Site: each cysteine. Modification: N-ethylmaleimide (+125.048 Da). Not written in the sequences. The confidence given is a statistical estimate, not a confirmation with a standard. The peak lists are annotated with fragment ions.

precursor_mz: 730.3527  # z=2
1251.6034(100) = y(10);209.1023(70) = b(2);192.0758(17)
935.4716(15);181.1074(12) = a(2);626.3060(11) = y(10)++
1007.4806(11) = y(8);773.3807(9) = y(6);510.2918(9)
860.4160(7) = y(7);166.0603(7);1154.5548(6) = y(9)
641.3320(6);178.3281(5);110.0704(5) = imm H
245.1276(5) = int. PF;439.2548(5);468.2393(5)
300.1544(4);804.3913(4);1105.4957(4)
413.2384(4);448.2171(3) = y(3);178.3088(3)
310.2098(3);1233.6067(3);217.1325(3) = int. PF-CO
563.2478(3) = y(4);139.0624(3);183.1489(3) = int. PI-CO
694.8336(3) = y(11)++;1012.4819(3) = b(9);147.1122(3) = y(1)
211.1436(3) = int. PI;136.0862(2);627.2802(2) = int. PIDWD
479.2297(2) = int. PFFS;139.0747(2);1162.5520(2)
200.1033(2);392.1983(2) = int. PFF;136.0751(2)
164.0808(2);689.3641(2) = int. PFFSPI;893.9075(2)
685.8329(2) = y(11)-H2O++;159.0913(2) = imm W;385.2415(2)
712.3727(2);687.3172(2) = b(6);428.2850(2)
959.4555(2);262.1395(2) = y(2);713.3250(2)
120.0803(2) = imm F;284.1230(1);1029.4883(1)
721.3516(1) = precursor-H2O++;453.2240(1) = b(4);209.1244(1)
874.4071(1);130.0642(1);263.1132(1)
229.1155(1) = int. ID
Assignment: AHPFFSPIDWDK
Reliability: 0.99
Runners-up: none in contention
PTMs: none; Formula: C71H94N16O18; Monoisotopic mass: 1458.6932 Da; Intensity explained: 68%; Bonds covered: 10 of 11; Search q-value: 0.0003; Order taken from the database: P7-I8

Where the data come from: Organisms in this study: Yarrowia lipolytica and Rhodotorula toruloides. The sample: strain: IFO0880; material: cells; method: label-free data-dependent acquisition, Orbitrap Fusion Lumos. Proteins were digested with trypsin. Tandem mass spectra were obtained by HCD.